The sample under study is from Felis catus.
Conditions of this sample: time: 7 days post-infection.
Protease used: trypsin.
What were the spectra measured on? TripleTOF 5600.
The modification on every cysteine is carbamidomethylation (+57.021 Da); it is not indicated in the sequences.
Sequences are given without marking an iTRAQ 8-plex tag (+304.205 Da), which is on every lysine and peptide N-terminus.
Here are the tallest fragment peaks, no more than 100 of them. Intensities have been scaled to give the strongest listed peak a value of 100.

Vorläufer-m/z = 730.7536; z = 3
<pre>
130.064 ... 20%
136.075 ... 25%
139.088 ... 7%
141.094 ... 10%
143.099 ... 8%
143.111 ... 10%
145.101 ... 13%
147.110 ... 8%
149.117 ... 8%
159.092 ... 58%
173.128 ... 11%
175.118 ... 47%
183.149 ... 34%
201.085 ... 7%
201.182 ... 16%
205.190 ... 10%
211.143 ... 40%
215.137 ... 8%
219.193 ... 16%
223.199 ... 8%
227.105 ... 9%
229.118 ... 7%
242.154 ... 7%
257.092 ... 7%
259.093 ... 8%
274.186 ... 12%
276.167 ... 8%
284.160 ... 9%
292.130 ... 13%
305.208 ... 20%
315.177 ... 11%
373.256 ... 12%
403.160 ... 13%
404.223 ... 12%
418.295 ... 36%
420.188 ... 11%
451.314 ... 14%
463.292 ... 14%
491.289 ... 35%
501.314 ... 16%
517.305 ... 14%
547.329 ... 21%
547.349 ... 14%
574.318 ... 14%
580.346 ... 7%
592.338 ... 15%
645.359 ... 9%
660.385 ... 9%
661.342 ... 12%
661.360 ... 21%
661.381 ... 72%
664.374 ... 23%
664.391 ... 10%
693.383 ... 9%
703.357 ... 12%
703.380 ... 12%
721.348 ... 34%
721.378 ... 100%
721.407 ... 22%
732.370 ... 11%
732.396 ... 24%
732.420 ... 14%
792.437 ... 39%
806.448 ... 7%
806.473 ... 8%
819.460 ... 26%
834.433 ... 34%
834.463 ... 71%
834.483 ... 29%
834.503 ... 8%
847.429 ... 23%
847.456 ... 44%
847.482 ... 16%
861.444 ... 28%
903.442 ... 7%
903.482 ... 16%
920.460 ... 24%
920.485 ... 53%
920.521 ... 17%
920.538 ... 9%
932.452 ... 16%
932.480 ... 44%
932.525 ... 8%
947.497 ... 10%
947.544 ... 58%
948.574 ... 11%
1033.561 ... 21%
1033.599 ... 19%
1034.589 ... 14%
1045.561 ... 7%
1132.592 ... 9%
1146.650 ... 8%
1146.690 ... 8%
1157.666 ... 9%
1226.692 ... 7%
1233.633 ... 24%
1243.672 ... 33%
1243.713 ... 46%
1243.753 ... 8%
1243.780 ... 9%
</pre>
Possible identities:
- WTELLPLIQQYQVVR, probability 0.99
Chemical formula: C96[13C]7H164N25[15N]O26; Calculated mass: 2189.2515 Da; Explained intensity: 38%; Cleavages seen: 14 of 14; Measured neutral mass: 2189.239 Da; Order not fixed by the main ion series: none
Marked peaks:
immonium Y	136.075
immonium W	159.092
y1	175.118
y2	274.186
whole tag	305.208
y3	373.256
internal QQY	420.188
a1	463.292
b1	491.289
y4	501.314
b2-H2O	574.318
internal PLIQQ	580.346
b2	592.338
y5	664.374
a3	693.383
b3-H2O	703.380
b3	721.378
y6	792.437
b4	834.463
y7	920.485
b5	947.544
y8	1033.561
y9	1146.650
b7	1157.666
y10-NH3	1226.692
y10	1243.713
Apparently also in the isolation window: LENWITSLAESQLQTR, 3+, precursor 731.73. Ions: y2 276.167, y3 404.223, y4 517.305, b3 661.381, y6 732.396, b4 847.456, y7 861.444, y8 932.480, y9 1045.561, y10 1132.592, y11 1233.633